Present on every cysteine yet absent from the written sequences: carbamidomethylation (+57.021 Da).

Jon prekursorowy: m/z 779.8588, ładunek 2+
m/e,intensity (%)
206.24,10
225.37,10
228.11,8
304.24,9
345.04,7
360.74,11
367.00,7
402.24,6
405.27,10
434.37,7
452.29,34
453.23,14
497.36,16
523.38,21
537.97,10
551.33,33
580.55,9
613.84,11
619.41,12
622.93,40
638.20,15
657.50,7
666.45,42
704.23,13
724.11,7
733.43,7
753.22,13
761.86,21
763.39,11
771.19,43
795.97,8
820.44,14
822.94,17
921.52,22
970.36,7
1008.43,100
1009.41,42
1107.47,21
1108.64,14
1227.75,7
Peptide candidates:
1. LNSHVSTGGSEGEER, probability 99%
PTMs: none; Calculated mass: 1557.7019 Da; Mass error: +0.7 ppm; Matched intensity: 69%; Cleavages seen: 9 of 14; Species: Methylorubrum extorquens; Precursor neutral mass: 1557.703 Da; Residues the ladder does not order: L1-N2, G9-S10, E11-E13, E14-R15
Fragment annotation: {"304.24": "y(2)", "619.41": "y(5)", "763.39": "y(7)", "820.44": "y(8)", "921.52": "y(9)", "1008.43": "y(10)", "1107.47": "y(11)", "622.93": "y(12)++", "666.45": "y(13)++", "228.11": "b(2)", "452.29": "b(4)", "551.33": "b(5)", "638.20": "b(6)", "613.84": "y(12)-H2O++", "657.50": "y(13)-H2O++", "434.37": "b(4)-H2O", "523.38": "a(5)", "771.19": "parent-H2O++", "1009.41": "y(10) isotope"}

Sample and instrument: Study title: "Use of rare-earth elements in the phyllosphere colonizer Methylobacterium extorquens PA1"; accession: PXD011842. Source organism: Methylorubrum extorquens PA1. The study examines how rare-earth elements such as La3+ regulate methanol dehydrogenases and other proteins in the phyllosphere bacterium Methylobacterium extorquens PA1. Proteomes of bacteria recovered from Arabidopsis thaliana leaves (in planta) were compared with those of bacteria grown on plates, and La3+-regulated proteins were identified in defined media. Experimental condition: strain: PA1; material: bacterial cells; setting: in planta (Arabidopsis thaliana phyllosphere). The peptides result from digestion with trypsin. Mass spectrometer: Orbitrap Fusion. Fragmentation method: HCD. The fragment scans are low resolution (about ±0.5 m/z).